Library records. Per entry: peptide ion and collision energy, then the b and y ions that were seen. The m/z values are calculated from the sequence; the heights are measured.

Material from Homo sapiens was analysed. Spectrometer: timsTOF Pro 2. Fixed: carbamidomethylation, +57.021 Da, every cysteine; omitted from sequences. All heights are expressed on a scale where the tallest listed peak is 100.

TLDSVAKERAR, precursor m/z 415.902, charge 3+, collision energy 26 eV
246.156 17 y2
330.201 12 y5(2+)
365.720 6 y6(2+)
402.257 17 y3
415.254 12 y7(2+)
458.770 61 y8(2+)
516.266 32 b5
516.283 100 y9(2+)
531.300 2 y4
572.825 25 y10(2+)
587.304 3 b6
659.395 6 y5
715.398 6 b7
730.432 18 y6
1031.559 2 y9

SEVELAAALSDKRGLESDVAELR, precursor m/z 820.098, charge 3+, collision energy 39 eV
217.082 15 b2
288.203 28 y2
316.150 31 b3
445.193 90 b4
488.283 10 y4
558.277 59 b5
587.351 23 y5
622.833 29 y11(2+)
629.314 10 b6
685.867 13 b13(2+)
686.881 98 y12(2+)
700.351 42 b7
702.378 22 y6
744.394 10 y13(2+)
771.388 7 b8
787.910 47 y14(2+)
789.410 17 y7
835.441 18 b16(2+)
844.452 29 y15(2+)
879.971 18 y16(2+)
915.489 44 y17(2+)
918.453 31 y8
936.471 12 b18(2+)
951.008 100 y18(2+)
1007.550 37 y19(2+)
1021.524 19 b20(2+)
1072.071 30 y20(2+)
1086.045 21 b21(2+)
1086.531 34 b11
1088.558 5 y10
1121.605 5 y21(2+)

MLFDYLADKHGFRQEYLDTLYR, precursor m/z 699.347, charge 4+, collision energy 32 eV
552.314 91 y4
752.383 41 y11(2+)
780.425 52 y6
780.894 83 y12(2+)
849.423 100 y13(2+)
854.412 44 b7
943.488 46 y7
1006.503 41 y16(2+)
1063.045 85 y17(2+)
1064.520 65 b17(2+)

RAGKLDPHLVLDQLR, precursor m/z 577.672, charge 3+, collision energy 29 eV
413.262 17 b4
416.262 11 y3
438.246 33 b8(2+)
494.788 26 b9(2+)
497.296 18 y8(2+)
526.346 14 b5
531.289 31 y4
544.322 25 b10(2+)
545.822 31 y9(2+)
641.373 100 b6
644.373 29 y5
658.378 5 b12(2+)
743.441 41 y6
856.525 11 y7
993.584 22 y8
1090.637 10 y9

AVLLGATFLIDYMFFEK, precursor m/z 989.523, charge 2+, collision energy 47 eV
284.197 100 b3
397.281 56 b4
423.224 84 y3
454.302 37 b5
570.292 19 y4
773.456 19 b8
864.396 56 y6
1092.507 19 y8
1205.591 56 y9
1277.714 72 b12
1352.660 18 y10
1453.707 37 y11
1581.766 44 y13

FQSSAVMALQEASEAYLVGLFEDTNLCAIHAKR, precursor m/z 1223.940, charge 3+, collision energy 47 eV
276.134 60 b2
363.166 33 b3
450.198 27 b4
592.322 100 y10(2+)
620.304 88 b6
624.394 11 y5
751.344 28 b7
822.381 12 b8
935.466 28 b9
1060.552 11 y18(2+)
1063.524 49 b10
1192.567 24 b11
1239.626 34 y22(2+)
1304.147 65 y23(2+)
1424.719 60 y25(2+)
1460.237 47 y26(2+)
1525.757 73 y27(2+)
1550.716 15 b15
1575.292 26 y28(2+)
1697.842 26 y31(2+)

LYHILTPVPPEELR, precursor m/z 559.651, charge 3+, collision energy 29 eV
288.203 35 y2
322.174 31 y5(2+)
370.701 70 y6(2+)
371.218 24 b6(2+)
414.214 86 b3
417.246 40 y3
419.745 19 b7(2+)
420.235 9 y7(2+)
527.298 49 b4
546.288 16 y4
566.332 18 b10(2+)
640.382 23 b5
643.341 56 y5
740.394 100 y6
741.429 21 b6
838.482 45 b7
937.551 8 b8

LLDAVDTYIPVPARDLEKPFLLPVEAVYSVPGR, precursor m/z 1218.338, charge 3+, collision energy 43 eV
678.357 35 y6
1004.530 21 b9
1005.549 100 b18(2+)
1173.626 11 y11
1227.181 37 y22(2+)
1240.694 46 b22(2+)
1325.242 25 y24(2+)

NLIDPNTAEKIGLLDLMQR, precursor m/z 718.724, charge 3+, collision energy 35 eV
228.134 40 b2
341.218 100 b3
434.218 37 y3
547.302 37 y4
593.852 23 y10(2+)
658.374 9 y11(2+)
662.329 36 y5
693.892 26 y12(2+)
744.416 61 y13(2+)
746.922 49 b14(2+)
775.413 10 y6
849.964 54 y15(2+)
907.477 46 y16(2+)
945.519 22 y8
964.020 27 y17(2+)
968.468 45 b9
1020.562 19 y18(2+)
1058.603 63 y9
1186.698 49 y10
1315.740 9 y11
1386.777 28 y12

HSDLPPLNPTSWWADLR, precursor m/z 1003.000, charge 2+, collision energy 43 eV
288.203 53 y2
340.125 100 b3
453.209 49 b4
550.262 71 b5
660.346 31 y5
760.399 91 b7
846.426 60 y6
874.442 69 b8
1131.558 49 y9
1159.574 56 b11
1245.601 31 y10
1455.738 51 y12
1552.791 49 y13
1665.875 87 y14

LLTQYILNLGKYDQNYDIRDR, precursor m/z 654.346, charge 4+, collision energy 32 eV
280.169 30 y4(2+)
290.146 32 y2
540.265 55 y8(2+)
559.331 65 y4
597.779 50 y9(2+)
674.358 13 y5
679.310 43 y10(2+)
743.358 89 y11(2+)
771.868 35 y12(2+)
828.410 100 y13(2+)
885.432 57 y14(2+)
941.974 39 y15(2+)
998.516 12 y16(2+)
1028.523 12 b17(2+)
1079.523 45 y8
1080.048 33 y17(2+)

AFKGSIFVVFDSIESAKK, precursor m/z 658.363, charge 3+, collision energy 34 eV
346.245 38 y3
376.211 21 b7(2+)
425.745 29 b8(2+)
433.277 21 y4
491.261 22 b5
512.769 30 y9(2+)
562.303 60 y10(2+)
562.320 36 y5
604.345 51 b6
649.843 29 b12(2+)
675.404 37 y6
751.414 26 b7
762.436 22 y7
850.482 23 b8
877.463 100 y8
877.988 29 y16(2+)
949.551 33 b9
1024.531 87 y9
1123.599 39 y10
1298.678 39 b12

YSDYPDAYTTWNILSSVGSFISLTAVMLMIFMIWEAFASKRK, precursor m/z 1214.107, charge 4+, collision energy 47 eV
518.341 70 y4
529.193 18 b4
975.373 100 b8
1086.580 17 y18(2+)
1177.468 17 b10
1237.162 17 y21(2+)
1293.704 18 y22(2+)
1488.799 18 y26(2+)
1575.831 17 y28(2+)

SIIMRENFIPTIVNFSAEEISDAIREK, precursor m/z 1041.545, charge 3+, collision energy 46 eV
445.248 55 b4
601.349 100 b5
804.897 29 y14(2+)
818.437 26 y7
1104.587 55 b9
1488.760 29 b26(2+)